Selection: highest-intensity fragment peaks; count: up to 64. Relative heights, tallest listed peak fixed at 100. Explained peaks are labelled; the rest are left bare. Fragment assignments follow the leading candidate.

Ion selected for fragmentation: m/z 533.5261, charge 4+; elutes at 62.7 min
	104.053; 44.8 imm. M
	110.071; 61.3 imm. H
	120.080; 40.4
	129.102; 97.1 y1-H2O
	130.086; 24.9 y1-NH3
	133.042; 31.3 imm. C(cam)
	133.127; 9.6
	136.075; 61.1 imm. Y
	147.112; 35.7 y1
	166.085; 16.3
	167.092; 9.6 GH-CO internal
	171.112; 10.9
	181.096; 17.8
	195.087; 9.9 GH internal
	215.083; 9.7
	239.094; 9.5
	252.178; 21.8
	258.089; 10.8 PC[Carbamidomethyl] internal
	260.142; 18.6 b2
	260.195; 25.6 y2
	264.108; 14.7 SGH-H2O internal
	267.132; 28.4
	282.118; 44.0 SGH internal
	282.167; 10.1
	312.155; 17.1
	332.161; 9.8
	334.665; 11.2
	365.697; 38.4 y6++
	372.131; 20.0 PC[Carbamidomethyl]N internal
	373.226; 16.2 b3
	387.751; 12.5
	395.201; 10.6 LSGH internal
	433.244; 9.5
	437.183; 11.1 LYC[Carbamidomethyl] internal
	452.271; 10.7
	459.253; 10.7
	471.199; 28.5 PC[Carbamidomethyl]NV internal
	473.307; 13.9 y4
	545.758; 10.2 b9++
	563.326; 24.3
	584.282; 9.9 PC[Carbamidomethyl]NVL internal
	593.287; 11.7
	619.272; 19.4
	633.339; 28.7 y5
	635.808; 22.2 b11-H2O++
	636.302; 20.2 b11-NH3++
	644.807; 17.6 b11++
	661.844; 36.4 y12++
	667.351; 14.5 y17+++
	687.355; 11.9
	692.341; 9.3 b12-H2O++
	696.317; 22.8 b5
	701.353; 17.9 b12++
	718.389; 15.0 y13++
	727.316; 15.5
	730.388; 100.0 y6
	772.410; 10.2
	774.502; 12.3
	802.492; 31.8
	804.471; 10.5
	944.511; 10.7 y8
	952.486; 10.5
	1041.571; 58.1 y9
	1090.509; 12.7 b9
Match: MKLYC[Carbamidomethyl]LSGHPTLPC[Carbamidomethyl]NVLK
Probability correct: 0.99
Modifications: carbamidomethylation on C5 and carbamidomethylation on C14
Monoisotopic mass: 2130.0788 Da
Error: -1.6 ppm
Intensity explained: 71%
Source protein: Integrator complex subunit 9 (INTS9, Q9NV88)
Precursor neutral mass: 2130.075 Da

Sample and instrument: Organism: Homo sapiens. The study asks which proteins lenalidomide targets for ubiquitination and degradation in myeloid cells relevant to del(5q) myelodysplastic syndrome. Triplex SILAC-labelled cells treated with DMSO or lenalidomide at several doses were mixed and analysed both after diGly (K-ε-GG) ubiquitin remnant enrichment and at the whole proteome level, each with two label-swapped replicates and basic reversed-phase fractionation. The sample: extract: whole proteome; method: triplex SILAC (light/medium/heavy), basic reversed-phase fractionation, Q Exactive; silac mix: light lenalidomide 1 uM, medium lenalidomide 10 uM, heavy DMSO; fraction: 23. Proteolysis was carried out with trypsin. Peptide fragmentation: HCD.